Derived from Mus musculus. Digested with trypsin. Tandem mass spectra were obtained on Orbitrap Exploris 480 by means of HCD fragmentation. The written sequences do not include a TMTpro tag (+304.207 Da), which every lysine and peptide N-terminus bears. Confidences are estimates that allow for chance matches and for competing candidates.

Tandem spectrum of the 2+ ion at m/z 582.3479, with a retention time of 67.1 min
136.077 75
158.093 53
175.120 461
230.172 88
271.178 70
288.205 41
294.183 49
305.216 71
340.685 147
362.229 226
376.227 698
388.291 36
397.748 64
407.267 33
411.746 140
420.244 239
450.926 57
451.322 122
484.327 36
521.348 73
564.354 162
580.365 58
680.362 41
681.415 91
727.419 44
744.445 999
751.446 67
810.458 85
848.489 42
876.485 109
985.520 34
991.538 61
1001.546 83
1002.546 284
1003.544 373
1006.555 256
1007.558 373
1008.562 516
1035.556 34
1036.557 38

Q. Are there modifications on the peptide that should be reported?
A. No.

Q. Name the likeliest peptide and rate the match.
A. DYPPVLR
Match probability: 0.90

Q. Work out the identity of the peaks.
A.
136.077,immonium Y
158.093,y1-NH3
175.120,y1
271.178,y2-NH3
288.205,y2
294.183,internal PPV
305.216,whole tag
407.267,internal PPVL
420.244,b1
484.327,y4
564.354,y5-NH3
680.362,b3
727.419,y6-NH3
744.445,y6
848.489,a5
876.485,b5

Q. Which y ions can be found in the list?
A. y1, y2, y4 and y6.

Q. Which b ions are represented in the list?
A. b1, b3 and b5.

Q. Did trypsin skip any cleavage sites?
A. Missed sites: 0.